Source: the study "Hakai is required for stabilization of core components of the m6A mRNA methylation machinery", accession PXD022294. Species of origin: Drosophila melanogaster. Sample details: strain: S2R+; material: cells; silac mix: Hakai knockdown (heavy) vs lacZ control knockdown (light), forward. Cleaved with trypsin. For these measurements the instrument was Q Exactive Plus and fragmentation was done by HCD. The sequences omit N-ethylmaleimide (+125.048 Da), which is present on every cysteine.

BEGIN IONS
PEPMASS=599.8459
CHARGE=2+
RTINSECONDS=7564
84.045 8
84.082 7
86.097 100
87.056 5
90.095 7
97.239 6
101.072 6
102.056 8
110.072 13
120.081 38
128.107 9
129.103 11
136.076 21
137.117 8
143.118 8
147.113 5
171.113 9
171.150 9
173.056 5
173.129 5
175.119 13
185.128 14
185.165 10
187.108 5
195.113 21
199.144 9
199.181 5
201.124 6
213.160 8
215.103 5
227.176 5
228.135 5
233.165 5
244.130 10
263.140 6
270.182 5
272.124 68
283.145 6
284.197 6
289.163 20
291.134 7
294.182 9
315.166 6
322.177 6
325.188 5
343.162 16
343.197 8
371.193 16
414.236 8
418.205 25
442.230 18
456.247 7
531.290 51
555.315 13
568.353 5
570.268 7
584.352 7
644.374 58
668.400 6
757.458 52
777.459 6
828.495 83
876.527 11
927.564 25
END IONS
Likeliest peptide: GDVVALLLENR 0.99
Modified residues: none; Molecular formula: C52H91N15O17; Matched intensity: 70%; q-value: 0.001; Protein's organism: Drosophila melanogaster; Measured neutral mass: 1197.677 Da
Peak assignments:
175.12,y1
289.16,y2
418.21,y3
531.29,y4
644.37,y5
757.46,y6
828.50,y7
927.56,y8
173.06,b2
272.12,b3
371.19,b4
442.23,b5
555.32,b6
668.40,b7
244.13,a3
343.20,a4
414.24,a5
143.12,internal-VA-CO
171.11,internal-VA
171.15,internal-VV-CO
185.13,internal-AL
187.11,internal-DV-CO
199.14,internal-VV
199.18,internal-LL-CO
215.10,internal-DV
227.18,internal-LL
270.18,internal-VVA
284.20,internal-VAL
84.05,imm. E-H2O
86.10,imm. L/I
87.06,imm. N
102.06,imm. E